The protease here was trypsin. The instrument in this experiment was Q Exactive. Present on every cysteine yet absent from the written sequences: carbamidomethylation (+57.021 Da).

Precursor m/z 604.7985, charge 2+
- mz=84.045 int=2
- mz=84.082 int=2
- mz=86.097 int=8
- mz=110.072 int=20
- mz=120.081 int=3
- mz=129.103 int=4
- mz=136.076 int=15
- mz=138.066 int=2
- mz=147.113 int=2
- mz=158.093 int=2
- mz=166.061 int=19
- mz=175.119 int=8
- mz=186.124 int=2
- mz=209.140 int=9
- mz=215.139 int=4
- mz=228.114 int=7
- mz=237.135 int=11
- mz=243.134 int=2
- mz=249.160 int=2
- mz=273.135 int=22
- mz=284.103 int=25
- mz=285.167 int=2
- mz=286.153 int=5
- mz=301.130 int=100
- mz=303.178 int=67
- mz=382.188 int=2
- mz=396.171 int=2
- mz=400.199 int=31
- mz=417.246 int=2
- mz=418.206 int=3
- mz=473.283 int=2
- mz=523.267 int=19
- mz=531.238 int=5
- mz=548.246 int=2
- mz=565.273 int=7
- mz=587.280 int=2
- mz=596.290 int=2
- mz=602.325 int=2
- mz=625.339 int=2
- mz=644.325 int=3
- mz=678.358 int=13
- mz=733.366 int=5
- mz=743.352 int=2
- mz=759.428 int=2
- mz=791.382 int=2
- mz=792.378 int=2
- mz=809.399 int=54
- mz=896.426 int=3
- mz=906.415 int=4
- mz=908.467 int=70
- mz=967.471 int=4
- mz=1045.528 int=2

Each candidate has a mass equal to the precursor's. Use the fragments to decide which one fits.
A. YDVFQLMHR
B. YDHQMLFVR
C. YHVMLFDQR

Option: C; peptide: YHVMLFDQR.

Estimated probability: 99%
Labelled peaks: 175.119 -> y1 +R, 303.178 -> y2 +Q, 418.206 -> y3 +D, 565.273 -> y4 +F, 678.358 -> y5 +L, 809.399 -> y6 +M, 908.467 -> y7 +V, 1045.528 -> y8 +H, 523.267 -> y8²⁺, 301.130 -> b2 +YH, 400.199 -> b3 +V, 531.238 -> b4 +M, 644.325 -> b5 +L, 906.415 -> b7 +FD, 158.093 -> y1-NH3, 285.167 -> y2-H2O, 286.153 -> y2-NH3, 548.246 -> y4-NH3, 792.378 -> y6-NH3, 382.188 -> b3-H2O, 273.135 -> a2, 596.290 -> precursor-NH3²⁺, 209.140 -> internal HV-CO, 237.135 -> internal HV, 84.045 -> imm(Q-NH3), 86.097 -> imm(L/I), 110.072 -> imm(H), 120.081 -> imm(F), 136.076 -> imm(Y)